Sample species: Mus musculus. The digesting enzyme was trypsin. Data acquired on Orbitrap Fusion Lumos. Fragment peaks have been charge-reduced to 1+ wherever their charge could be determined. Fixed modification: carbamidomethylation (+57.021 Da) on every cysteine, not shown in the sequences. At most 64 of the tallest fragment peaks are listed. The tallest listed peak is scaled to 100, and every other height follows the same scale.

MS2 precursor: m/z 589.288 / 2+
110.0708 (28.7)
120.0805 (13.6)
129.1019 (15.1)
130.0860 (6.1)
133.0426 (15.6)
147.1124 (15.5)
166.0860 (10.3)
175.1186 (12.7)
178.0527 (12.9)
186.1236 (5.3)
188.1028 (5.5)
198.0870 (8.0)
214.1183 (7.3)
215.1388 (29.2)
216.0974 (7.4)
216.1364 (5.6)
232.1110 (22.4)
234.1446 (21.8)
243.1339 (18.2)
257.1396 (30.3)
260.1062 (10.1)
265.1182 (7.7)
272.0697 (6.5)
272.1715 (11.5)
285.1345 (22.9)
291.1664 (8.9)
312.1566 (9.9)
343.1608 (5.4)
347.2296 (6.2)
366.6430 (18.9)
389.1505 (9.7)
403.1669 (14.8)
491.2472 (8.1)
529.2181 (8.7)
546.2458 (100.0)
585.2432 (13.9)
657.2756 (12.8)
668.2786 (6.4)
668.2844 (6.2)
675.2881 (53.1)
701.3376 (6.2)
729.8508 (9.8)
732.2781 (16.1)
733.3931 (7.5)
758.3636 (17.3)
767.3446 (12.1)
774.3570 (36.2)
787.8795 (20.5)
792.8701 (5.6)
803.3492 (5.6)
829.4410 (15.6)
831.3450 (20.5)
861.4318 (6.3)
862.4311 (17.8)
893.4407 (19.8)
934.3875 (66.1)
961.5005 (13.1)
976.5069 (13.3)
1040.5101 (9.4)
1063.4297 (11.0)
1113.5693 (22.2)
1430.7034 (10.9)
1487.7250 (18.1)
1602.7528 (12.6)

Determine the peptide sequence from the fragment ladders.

The precursor at m/z 589.288, charge 2+, has a neutral mass of 1176.561 Da.

y ladder (C-terminus first), start = water + proton (19.018):
y1 147.1124: +128.0946 = K
y2 234.1446: +87.0322 = S
y3 347.2296: +113.0850 = L/I
y? 893.4407: +546.2111 = an unresolved gap
y? 1040.5101: +147.0694 = F
From the last y ion to the whole peptide (MH+): 137.06 = H

Starting from a proton (1.007), the b series reads from the N-terminus:
b2 285.1345: +284.1272 = possibly F + H (order not shown)
b? 585.2432: +300.1087 = possibly H + Y, or N + W (order not shown)
b? 732.2781: +147.0349 = M(+15.99)
b? 831.3450: +99.0669 = V
Interval from the last b ion to the full peptide (MH+ less H2O): 328.21 = an unresolved gap

Partial sequence: HF<gap 300.1087>M[Oxidation]VLSK. Read L as L or I.

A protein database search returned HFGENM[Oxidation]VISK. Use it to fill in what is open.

GEN accounts for the 300.1087 gap (calc. 300.107).
Calculated mass 1176.560 Da; observed 1176.561 Da.

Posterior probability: 0.99
Annotation:
y1	147.1124
y2	234.1446
y3	347.2296
y8	893.4407
y9	1040.5101
b2	285.1345
b5	585.2432
b6	732.2781
b6++	366.6430
b7	831.3450
y1-H2O	129.1019
y1-NH3	130.0860
y2-H2O	216.1364
y8-CH4SO	829.4410
y9-CH4SO	976.5069
b6-CH4SO	668.2786
b7-CH4SO	767.3446
a2	257.1396
a7	803.3492
imm H	110.0708
imm F	120.0805